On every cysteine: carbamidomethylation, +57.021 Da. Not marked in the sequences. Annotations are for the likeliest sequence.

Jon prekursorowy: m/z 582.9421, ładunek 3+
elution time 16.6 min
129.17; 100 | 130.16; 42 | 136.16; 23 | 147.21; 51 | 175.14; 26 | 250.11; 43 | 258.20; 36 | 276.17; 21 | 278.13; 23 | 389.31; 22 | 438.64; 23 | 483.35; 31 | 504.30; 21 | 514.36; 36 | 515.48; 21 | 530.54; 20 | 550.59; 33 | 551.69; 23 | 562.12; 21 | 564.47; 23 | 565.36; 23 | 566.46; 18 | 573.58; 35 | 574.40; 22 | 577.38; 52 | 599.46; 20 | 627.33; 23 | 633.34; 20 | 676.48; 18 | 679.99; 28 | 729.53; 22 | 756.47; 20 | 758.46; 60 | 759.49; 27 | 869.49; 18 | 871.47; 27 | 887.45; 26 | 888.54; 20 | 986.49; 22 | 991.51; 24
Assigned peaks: y1-H2O at 129.17, y1 at 147.21, y2 at 276.17, y3 at 389.31, y7++ at 438.64, y4 at 504.30, b4 at 514.36, prec-H2O+++ at 577.38, b5 at 627.33, y5 at 633.34, b11++ at 679.99, b6 at 756.47, b7 at 871.47, b8 at 986.49, y8 at 991.51
Sequence: QRDNLEDDKEDLEK (prob. 95%)
Chemical formula: C70H115N21O31; Intensity explained: 42%; From protein: Rootletin-like coiled-coil domain-containing protein (A0A913X998); Position in protein: 680-693; Measured neutral mass: 1745.804 Da; Residues whose order the peaks leave open: Q1-N4

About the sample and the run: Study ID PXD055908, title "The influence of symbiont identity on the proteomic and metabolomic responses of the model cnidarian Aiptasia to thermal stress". Species: Exaiptasia diaphana. Conditions of this sample: material: host tissue fraction (symbionts removed). enzyme=trypsin. Run on Orbitrap Fusion Lumos, fragmented with HCD. MS2 resolution: low (0.5 m/z tolerance).